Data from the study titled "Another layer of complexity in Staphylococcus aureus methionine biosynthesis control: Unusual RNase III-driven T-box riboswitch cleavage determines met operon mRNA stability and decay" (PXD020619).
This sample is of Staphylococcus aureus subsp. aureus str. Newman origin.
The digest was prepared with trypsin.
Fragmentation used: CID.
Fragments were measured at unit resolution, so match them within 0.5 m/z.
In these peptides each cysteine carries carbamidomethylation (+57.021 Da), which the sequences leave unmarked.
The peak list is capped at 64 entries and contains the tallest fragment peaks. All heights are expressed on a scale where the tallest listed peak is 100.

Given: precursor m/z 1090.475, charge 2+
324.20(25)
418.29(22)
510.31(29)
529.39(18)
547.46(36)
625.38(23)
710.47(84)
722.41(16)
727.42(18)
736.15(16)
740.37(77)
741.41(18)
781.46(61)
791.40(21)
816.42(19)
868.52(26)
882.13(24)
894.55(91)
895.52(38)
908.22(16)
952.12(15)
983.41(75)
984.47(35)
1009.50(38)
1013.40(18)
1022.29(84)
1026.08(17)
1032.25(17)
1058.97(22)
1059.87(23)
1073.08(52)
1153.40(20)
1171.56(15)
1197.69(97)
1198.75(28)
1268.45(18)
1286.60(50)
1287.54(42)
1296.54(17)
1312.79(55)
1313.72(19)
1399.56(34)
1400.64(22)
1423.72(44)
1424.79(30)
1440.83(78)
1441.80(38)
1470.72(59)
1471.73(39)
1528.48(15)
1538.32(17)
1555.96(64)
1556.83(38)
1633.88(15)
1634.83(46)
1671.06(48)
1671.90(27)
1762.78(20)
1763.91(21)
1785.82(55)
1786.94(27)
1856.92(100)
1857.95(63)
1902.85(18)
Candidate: HWADDDQDTSDLAYEASLK
Estimated confidence: 99%
Chemical formula: C93H134N24O37 | Explained intensity: 79% | Cleavages seen: 14 of 18 | From protein: Beta-ketoacyl-[acyl-carrier-protein] synthase III (fabH, A6QFJ3) | Position in protein: 43-61 | Protein's organism: Staphylococcus aureus | Stretches of unproven order: T9-S10, A16-K19
Explained peaks:
m/z 324.20: b2
m/z 418.29: y4
m/z 510.31: b4
m/z 529.39: y5-H2O
m/z 547.46: y5
m/z 625.38: b5
m/z 710.47: y6
m/z 722.41: b6-H2O
m/z 736.15: b13 2+
m/z 740.37: b6
m/z 741.41: b6 13C
m/z 781.46: y7
m/z 868.52: b7
m/z 882.13: b15 2+
m/z 894.55: y8
m/z 895.52: y8 13C
m/z 983.41: b8
m/z 984.47: b8 13C
m/z 1009.50: y9
m/z 1022.29: y18 2+
m/z 1171.56: b10
m/z 1197.69: y11
m/z 1198.75: y11 13C
m/z 1268.45: b11-H2O
m/z 1286.60: b11
m/z 1287.54: b11 13C
m/z 1312.79: y12
m/z 1313.72: y12 13C
m/z 1399.56: b12
m/z 1400.64: b12 13C
m/z 1440.83: y13
m/z 1441.80: y13 13C
m/z 1470.72: b13
m/z 1471.73: b13 13C
m/z 1555.96: y14
m/z 1556.83: y14 13C
m/z 1633.88: b14
m/z 1762.78: b15
m/z 1763.91: b15 13C
m/z 1785.82: y16
m/z 1786.94: y16 13C
m/z 1856.92: y17
m/z 1857.95: y17 13C
m/z 1902.85: b17-H2O